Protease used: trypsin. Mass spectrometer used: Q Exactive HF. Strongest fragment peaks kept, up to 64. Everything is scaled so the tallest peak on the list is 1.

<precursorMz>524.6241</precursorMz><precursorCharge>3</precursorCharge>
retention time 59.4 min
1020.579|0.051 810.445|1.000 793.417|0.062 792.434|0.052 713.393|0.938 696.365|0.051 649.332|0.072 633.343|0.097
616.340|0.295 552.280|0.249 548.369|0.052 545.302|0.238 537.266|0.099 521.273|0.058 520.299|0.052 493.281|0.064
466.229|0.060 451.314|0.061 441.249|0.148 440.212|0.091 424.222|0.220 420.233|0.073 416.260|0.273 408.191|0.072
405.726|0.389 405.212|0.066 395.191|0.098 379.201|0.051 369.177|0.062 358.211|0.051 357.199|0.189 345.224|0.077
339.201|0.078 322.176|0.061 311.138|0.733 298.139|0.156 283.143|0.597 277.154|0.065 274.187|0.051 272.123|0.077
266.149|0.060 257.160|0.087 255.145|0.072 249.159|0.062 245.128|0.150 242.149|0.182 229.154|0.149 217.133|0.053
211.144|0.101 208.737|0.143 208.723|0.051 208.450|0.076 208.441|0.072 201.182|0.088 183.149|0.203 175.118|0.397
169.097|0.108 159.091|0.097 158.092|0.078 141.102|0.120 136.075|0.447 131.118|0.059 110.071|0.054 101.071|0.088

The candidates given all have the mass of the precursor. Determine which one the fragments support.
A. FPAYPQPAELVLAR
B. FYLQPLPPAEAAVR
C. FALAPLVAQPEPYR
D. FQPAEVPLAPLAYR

B = FYLQPLPPAEAAVR.

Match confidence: 0.99
Fragment annotation: y1 = 175.118 | y2 = 274.187 | y3 = 345.224 | y4 = 416.260 | y5 = 545.302 | y6 = 616.340 | y7 = 713.393 | y7(2+) = 357.199 | y8 = 810.445 | y8(2+) = 405.726 | y10 = 1020.579 | b2 = 311.138 | b3 = 424.222 | b4 = 552.280 | b5 = 649.332 | y1-NH3 = 158.092 | y2-NH3 = 257.160 | y7-NH3 = 696.365 | y8-H2O = 792.434 | y8-NH3 = 793.417 | a2 = 283.143 | int. PA-CO = 141.102 | int. PA = 169.097 | int. PL-CO = 183.149 | int. PL = 211.144 | int. LQ = 242.149 | int. YL-CO = 249.159 | int. PPA = 266.149 | int. AEA = 272.123 | int. YL = 277.154 | int. PAE = 298.139 | int. LQP = 339.201 | int. PAEA = 369.177 | int. PPAE = 395.191 | int. YLQ = 405.212 | int. PAEAA = 440.212 | int. PPAEA = 466.229 | int. PPAEAA = 537.266 | Q immonium = 101.071 | Y immonium = 136.075